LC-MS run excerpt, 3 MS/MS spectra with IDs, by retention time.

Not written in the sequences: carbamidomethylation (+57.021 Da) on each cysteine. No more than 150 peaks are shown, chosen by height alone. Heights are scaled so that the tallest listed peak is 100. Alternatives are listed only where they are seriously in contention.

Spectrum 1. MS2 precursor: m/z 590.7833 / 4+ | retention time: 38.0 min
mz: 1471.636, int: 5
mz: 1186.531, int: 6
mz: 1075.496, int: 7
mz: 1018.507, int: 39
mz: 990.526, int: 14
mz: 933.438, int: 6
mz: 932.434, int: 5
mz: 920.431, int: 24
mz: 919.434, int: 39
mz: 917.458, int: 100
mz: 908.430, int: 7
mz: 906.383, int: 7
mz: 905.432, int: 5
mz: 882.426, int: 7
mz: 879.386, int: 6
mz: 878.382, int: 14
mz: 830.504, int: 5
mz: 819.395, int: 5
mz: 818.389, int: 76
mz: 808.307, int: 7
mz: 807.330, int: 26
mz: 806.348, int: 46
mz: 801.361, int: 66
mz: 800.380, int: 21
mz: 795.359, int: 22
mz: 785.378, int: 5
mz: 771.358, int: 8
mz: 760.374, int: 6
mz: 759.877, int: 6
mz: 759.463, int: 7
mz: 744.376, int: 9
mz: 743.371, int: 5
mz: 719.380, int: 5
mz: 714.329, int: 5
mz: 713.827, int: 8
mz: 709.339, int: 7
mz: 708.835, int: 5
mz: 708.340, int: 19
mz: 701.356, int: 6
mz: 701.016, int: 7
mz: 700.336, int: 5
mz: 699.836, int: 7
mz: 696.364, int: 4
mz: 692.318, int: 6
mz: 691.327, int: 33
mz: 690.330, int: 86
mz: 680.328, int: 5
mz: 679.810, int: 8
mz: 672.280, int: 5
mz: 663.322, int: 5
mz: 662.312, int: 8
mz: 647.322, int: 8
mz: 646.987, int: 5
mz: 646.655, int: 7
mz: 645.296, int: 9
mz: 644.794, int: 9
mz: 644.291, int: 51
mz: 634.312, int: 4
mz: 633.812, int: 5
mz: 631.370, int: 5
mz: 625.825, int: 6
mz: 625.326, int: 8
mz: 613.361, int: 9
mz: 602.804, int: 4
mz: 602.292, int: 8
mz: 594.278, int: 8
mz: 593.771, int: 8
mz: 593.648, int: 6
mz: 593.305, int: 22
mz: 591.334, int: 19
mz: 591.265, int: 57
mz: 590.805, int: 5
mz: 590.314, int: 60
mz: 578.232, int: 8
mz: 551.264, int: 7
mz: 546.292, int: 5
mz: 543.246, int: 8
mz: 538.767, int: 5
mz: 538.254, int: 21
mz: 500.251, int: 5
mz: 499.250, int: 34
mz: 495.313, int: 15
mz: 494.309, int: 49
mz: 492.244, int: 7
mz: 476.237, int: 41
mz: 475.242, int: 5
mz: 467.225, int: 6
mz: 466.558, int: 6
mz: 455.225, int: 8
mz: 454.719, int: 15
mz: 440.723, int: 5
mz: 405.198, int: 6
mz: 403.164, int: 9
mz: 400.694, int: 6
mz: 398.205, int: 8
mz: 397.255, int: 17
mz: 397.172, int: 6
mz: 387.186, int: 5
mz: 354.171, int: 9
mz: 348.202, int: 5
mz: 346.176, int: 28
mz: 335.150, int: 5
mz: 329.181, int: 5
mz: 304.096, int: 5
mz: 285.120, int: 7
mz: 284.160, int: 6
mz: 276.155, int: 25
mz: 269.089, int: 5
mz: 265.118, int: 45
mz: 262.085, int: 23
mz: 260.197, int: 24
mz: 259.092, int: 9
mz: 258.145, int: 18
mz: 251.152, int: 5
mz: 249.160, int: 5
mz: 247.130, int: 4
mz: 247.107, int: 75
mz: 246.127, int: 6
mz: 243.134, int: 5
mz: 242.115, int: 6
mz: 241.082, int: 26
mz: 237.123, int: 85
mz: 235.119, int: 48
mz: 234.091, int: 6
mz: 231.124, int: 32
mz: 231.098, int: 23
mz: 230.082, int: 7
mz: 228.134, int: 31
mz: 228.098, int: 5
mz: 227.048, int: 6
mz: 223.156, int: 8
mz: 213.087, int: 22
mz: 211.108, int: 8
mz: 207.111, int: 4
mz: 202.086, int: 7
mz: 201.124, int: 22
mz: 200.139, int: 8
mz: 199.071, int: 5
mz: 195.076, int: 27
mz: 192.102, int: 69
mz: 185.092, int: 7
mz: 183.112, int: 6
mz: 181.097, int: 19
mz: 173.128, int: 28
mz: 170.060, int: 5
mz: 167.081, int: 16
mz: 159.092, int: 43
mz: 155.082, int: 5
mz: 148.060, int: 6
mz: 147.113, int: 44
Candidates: {"EEYCSRVWGTTCAKHPHIK at M+1": "almost certain"}
Explained intensity: 14%
Residues whose order the peaks leave open: C4-W8, G9-T10
Peak identities: y1 (147.113) | imm. W (159.092) | a2 (231.098) | b2-H2O (241.082) | b2 (259.092) | y2 (260.197) | y3 (397.255) | y4 (494.309) | y4 13C (495.313) | y9++ (546.292) | y11++ (625.326) | y11++ 13C (625.825) | y5 (631.370) | y16+++ (646.655) | y16+++ 13C (646.987) | y16+++ 13C2 (647.322) | y17+++ (701.016) | y17+++ 13C (701.356) | y6 (759.463) | y7 (830.504) | b7-H2O (906.383) | y8 (990.526)

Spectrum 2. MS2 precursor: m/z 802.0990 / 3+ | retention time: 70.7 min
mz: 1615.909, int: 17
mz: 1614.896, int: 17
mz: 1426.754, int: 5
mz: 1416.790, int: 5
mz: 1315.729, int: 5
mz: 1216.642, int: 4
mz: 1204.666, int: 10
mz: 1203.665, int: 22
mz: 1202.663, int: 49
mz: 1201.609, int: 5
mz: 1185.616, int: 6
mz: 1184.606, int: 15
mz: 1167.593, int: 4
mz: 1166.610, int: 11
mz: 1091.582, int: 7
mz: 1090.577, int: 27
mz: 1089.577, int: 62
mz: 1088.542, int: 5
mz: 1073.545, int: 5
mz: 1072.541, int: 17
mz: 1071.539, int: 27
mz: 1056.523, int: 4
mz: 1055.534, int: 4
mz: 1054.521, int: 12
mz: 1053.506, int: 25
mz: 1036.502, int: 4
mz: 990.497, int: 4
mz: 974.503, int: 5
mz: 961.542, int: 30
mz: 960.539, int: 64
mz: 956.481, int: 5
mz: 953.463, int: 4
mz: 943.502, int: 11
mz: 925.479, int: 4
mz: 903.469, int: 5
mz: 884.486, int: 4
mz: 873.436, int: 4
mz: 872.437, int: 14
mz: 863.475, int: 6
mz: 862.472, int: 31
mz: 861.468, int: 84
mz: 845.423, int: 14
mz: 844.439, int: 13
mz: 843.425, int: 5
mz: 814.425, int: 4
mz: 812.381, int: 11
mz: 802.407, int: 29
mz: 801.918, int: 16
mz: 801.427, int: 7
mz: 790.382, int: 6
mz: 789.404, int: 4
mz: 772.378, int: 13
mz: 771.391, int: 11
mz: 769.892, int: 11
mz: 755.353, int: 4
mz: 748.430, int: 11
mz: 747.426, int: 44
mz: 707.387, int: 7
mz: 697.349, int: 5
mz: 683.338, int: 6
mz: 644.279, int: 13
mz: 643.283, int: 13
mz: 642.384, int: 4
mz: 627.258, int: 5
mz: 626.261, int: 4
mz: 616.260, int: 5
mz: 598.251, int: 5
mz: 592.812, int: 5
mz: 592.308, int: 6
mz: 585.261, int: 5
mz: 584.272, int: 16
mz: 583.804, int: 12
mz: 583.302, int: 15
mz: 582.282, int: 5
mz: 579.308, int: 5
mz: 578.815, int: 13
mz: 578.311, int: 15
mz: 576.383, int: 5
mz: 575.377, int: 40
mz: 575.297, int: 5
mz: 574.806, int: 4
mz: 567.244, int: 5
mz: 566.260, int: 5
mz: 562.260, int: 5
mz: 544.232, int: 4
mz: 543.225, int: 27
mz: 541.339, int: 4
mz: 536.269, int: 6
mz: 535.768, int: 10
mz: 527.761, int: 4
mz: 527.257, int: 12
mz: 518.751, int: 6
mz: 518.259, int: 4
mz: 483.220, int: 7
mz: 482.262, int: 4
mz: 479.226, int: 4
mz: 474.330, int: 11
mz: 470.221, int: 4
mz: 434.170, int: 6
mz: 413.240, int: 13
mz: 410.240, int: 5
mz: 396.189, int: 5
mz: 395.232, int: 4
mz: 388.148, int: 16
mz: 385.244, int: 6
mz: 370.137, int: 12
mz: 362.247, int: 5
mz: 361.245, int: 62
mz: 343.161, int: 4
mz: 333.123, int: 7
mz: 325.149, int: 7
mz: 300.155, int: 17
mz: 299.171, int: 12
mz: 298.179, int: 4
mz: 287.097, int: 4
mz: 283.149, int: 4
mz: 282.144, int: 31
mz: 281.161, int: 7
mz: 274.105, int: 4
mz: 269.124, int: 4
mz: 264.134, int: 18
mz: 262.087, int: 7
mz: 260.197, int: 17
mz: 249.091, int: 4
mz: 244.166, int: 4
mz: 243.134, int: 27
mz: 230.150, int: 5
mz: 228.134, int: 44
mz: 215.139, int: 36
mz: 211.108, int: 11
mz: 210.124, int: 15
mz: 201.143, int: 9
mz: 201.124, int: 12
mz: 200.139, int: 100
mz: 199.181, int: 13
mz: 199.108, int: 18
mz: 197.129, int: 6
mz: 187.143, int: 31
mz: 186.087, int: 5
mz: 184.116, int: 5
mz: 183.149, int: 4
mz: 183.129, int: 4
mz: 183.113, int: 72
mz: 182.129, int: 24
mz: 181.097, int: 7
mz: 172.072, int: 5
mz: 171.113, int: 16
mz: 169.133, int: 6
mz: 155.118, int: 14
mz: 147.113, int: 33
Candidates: {"QVANM(+15.99)TKPTTIIEVNGDTITIK at M+1": "almost certain"}
Explained intensity: 63%
Residues whose order the peaks leave open: Q1-V2, N4-K7, P8-T9, G16-D17
Peak identities: y1 (147.113) | internal-VA (171.113) | internal-NG (172.072) | internal-PT-H2O (181.097) | internal-AN (186.087) | internal-TI-CO (187.143) | internal-TI-H2O (197.129) | internal-PT (199.108) | a2 (200.139) | a2 13C (201.143) | b2-H2O (210.124) | b2-NH3 (211.108) | internal-TI (215.139) | b2 (228.134) | internal-TK (230.150) | internal-IE (243.134) | internal-M(+15.99)T (249.091) | y2 (260.197) | internal-NM(+15.99) (262.087) | internal-GDT (274.105) | b3-H2O (281.161) | b3-NH3 (282.144) | b3-NH3 13C (283.149) | internal-NGD (287.097) | b3 (299.171) | internal-PTT (300.155) | internal-EVN-H2O (325.149) | internal-ANM(+15.99) (333.123) | internal-EVN (343.161) | y3 (361.245) | y3 13C (362.247) | internal-NGDT (388.148) | b4-NH3 (396.189) | internal-PTTI (413.240) | internal-ANM(+15.99)T (434.170) | y4 (474.330) | b10-H2O++ (535.768) | b10-H2O++ 13C (536.269) | b5-NH3 (543.225) | b5-NH3 13C (544.232) | y5 (575.377) | y5 13C (576.383) | b11-H2O++ (592.308) | b11-H2O++ 13C (592.812) | b6-H2O (643.283) | y7 (747.426) | y7 13C (748.430) | y8-NH3 (844.439) | y8 (861.468) | y8 13C (862.472) | y8 13C2 (863.475) | y9-NH3 (943.502) | b18-H2O++ (956.481) | y9 (960.539) | y9 13C (961.542) | b10 (1088.542) | y10 (1089.577) | y10 13C (1090.577) | y10 13C2 (1091.582) | b11-NH3 (1184.606) | b11-NH3 13C (1185.616) | y11 (1202.663) | y11 13C (1203.665) | y11 13C2 (1204.666) | y13 (1416.790) | y15 (1614.896) | y15 13C (1615.909)

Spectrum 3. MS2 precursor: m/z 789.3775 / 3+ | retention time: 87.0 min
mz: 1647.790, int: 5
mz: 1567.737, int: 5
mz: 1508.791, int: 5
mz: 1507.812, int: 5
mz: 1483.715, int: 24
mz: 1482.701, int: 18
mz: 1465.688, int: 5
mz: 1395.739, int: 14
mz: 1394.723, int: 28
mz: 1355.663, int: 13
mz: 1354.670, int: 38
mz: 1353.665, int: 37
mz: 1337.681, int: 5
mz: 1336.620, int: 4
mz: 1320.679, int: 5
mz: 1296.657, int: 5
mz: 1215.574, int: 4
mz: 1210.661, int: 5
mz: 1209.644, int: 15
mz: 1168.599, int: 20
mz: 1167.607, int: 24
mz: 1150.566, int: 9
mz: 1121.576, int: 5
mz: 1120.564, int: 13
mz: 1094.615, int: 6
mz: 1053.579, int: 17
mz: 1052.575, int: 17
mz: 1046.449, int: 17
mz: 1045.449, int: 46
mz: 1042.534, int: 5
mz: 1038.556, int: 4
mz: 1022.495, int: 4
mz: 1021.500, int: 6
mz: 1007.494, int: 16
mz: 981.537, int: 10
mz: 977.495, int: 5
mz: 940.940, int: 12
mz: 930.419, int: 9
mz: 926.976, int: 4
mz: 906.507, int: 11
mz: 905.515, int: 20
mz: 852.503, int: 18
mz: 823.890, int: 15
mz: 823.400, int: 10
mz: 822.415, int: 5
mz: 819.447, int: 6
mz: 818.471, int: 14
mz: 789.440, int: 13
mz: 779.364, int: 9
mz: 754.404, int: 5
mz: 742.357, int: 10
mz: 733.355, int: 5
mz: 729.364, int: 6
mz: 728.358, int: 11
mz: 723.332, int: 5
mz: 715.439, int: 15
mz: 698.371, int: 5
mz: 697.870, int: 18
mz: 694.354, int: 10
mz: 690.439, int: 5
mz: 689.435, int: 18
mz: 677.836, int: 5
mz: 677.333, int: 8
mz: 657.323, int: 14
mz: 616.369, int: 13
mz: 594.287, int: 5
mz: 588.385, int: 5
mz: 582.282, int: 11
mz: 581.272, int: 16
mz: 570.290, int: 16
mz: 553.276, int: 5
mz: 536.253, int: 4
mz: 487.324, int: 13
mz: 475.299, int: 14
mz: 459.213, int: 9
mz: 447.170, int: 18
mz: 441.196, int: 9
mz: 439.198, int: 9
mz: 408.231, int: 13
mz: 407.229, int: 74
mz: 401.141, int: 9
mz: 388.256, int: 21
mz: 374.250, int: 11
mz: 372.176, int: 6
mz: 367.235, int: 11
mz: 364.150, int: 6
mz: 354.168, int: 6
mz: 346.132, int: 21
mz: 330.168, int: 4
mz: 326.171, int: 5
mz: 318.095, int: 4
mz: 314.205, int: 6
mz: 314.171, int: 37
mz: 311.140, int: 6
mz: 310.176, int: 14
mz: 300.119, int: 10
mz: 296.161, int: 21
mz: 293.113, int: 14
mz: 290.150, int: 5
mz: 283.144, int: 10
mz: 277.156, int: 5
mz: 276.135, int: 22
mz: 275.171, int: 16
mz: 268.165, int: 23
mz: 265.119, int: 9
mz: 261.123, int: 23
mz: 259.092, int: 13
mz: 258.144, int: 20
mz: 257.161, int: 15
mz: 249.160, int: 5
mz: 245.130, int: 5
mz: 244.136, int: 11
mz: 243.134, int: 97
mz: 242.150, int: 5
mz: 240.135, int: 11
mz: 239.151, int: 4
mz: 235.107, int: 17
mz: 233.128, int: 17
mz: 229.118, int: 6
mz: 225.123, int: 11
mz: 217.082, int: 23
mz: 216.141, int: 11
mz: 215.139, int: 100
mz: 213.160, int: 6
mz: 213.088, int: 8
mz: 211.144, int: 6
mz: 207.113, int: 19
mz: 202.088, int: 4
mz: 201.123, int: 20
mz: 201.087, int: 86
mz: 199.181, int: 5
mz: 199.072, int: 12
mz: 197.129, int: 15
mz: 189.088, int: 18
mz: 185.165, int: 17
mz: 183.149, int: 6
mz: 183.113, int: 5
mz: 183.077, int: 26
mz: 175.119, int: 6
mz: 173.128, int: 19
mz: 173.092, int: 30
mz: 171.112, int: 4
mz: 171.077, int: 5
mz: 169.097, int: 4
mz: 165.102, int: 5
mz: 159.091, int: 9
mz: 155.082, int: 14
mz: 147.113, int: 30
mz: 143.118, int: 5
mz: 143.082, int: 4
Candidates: {"IEIESFYEGEDFSETLTRAK at M+2": "highly likely"}
Explained intensity: 30%
Residues whose order the peaks leave open: I1-E2, I3-F6, R18-A19
Peak identities: y1 (147.113) | y2-NH3 (201.123) | a2 (215.139) | a2 13C (216.141) | b2-H2O (225.123) | b2 (243.134) | b2 13C (244.136) | internal-IES (330.168) | internal-EIE-H2O (354.168) | internal-ESF (364.150) | internal-EIE (372.176) | y3 (374.250) | y4 (475.299) | y5 (588.385) | y12++ (677.333) | y12++ 13C (677.836) | y6 (689.435) | y6 13C (690.439) | y13-NH3++ (733.355) | y7 (818.471) | y14++ (823.400) | y8 (905.515) | y9 (1052.575) | y9 13C (1053.579) | y10-NH3 (1150.566) | y10 (1167.607) | y11 (1296.657) | y12-NH3 (1336.620) | y12 (1353.665) | y12 13C (1354.670) | y12 13C2 (1355.663) | y13-NH3 (1465.688) | y13 (1482.701) | y13 13C (1483.715)

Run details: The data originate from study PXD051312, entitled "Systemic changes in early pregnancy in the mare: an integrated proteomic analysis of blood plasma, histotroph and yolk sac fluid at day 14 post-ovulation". Derived from Equus caballus. The study examines systemic proteome changes in early equine pregnancy by comparing blood plasma from pregnant and non-pregnant Thoroughbred mares at day 14 after ovulation. Plasma results were aligned with proteomes of uterine fluid (histotroph) and conceptus yolk sac fluid from 14-day pregnant mares. Peptides were produced with trypsin as the protease. The peptide ions were fragmented by HCD.